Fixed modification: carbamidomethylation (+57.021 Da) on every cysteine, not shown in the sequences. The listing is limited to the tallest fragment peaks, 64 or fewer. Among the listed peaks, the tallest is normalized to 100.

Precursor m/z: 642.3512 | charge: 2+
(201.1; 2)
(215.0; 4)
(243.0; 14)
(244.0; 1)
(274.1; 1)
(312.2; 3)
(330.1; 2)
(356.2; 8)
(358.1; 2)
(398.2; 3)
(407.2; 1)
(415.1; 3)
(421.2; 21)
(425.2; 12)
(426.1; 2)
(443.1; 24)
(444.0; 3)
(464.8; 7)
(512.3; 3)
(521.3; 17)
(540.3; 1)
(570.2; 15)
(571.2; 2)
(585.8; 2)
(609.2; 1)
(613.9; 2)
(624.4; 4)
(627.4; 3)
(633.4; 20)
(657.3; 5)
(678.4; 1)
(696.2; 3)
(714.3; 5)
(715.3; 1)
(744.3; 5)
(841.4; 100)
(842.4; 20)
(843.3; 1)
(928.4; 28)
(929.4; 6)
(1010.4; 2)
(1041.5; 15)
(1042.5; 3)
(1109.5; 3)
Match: LELSPSSPAQVR (prob. 0.99)
Molecular formula: C55H94N16O19
Monoisotopic mass: 1282.6881 Da
Matched intensity: 93%
Bonds covered: 8 of 11
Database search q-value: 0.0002
Order taken from the database: L1-E2, P8-Q10
Peak assignments: a2 (215.0); b2 (243.0); y2 (274.1); b3 (356.2); a4 (415.1); y8++ (421.2); b4-H2O (425.2); b4 (443.1); b4 isotope (444.0); y9++ (464.8); a5 (512.3); y10++ (521.3); b5 (540.3); y5 (570.2); y5 isotope (571.2); b6-H2O (609.2); b6 (627.4); precursor-H2O++ (633.4); y6 (657.3); b7-H2O (696.2); b7 (714.3); b7 isotope (715.3); y7 (744.3); y8 (841.4); y8 isotope (842.4); y9 (928.4); y9 isotope (929.4); b10 (1010.4); y10 (1041.5); y10 isotope (1042.5); b11 (1109.5)

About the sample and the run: Recorded for this sample: run type: standard; material: synthetic tryptic peptide pool. The spectra come from Orbitrap Fusion ETD, and fragmentation was by CID. Expect fragment mass errors of up to 0.5 m/z. Source: synthetic peptides.